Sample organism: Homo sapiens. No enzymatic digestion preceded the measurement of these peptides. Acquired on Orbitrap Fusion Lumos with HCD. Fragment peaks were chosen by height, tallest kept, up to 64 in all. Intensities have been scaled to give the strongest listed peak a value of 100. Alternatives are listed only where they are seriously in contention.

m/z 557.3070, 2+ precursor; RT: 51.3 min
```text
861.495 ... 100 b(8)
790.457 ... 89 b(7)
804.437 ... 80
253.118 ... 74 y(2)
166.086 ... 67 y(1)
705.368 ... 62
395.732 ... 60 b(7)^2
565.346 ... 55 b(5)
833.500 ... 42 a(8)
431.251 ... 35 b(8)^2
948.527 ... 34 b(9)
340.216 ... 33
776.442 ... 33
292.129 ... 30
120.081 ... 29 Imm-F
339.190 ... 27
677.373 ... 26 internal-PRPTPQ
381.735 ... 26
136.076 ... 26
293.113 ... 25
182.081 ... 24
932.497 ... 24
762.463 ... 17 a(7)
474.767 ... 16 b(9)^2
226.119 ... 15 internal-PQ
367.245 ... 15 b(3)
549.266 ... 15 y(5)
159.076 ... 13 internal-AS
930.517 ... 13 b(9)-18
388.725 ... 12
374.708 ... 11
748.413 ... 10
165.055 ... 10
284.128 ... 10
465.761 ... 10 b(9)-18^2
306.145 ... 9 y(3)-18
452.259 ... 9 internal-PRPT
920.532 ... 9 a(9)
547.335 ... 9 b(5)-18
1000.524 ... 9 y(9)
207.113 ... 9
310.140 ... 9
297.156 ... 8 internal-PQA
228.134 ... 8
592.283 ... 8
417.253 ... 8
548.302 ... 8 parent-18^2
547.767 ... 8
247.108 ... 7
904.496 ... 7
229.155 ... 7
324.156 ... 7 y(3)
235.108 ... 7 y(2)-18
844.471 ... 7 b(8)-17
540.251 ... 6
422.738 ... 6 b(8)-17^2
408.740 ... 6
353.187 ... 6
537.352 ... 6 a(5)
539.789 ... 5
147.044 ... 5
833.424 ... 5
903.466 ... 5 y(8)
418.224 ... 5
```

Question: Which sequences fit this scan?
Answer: LPRPTPQASF [confident]